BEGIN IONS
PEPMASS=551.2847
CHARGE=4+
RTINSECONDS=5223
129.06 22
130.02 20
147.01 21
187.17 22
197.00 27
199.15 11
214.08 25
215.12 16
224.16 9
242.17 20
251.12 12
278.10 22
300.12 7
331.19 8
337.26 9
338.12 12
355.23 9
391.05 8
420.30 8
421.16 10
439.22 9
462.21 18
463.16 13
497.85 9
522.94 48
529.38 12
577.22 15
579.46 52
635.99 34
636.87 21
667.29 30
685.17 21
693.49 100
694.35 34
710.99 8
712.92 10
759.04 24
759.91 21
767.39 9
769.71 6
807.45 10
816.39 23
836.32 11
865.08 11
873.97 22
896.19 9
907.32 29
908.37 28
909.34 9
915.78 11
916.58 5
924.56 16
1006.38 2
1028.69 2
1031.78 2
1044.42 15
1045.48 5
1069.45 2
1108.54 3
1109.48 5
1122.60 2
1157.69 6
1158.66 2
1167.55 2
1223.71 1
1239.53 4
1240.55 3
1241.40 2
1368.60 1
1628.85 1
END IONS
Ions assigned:
y1 147.01
y11 1044.42
y11++ 522.94
y12 1157.69
y12++ 579.46
y14++ 693.49
b6 816.39
b11+++ 462.21
y1-H2O 129.06
Plausible peptides: {"ERWTKDNDLKPAGADLGSTK": 0.90, "QLLTDNMDILHAMKDALMK picked at isotope +1": 0.05}
Modifications: none; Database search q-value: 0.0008; Order not shown by the fragments: E1-D6, N7-D8, K10-P11, A12-T19

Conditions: Digestion: trypsin. Setup: Orbitrap Fusion, HCD. The fragment scans are low resolution (about ±0.5 m/z).